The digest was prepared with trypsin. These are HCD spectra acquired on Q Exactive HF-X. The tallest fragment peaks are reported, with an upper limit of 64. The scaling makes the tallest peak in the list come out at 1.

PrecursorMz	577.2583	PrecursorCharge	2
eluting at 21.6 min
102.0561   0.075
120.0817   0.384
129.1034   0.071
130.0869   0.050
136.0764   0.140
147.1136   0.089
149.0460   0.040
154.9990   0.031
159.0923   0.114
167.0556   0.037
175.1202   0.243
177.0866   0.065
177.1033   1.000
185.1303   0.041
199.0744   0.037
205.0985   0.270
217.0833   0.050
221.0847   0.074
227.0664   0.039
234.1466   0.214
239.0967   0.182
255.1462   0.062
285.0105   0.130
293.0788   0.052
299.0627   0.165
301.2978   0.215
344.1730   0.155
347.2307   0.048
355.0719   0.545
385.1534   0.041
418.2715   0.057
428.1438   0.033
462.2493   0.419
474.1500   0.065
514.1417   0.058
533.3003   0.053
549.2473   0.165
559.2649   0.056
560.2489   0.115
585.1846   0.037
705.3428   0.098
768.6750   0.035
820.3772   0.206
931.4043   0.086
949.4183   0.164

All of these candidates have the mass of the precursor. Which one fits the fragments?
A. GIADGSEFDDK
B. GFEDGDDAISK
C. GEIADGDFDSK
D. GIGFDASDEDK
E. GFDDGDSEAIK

B, GFEDGDDAISK.

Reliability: 0.99
Marked peaks: 102.06: imm E; 120.08: imm F; 129.10: y1-H2O; 130.09: y1-NH3; 147.11: y1; 177.10: a2; 185.13: int(AI); 205.10: b2; 234.15: y2; 344.17: y7-H2O(2+); 347.23: y3; 418.27: y4; 533.30: y5; 705.34: y7; 820.38: y8; 931.40: y9-H2O; 949.42: y9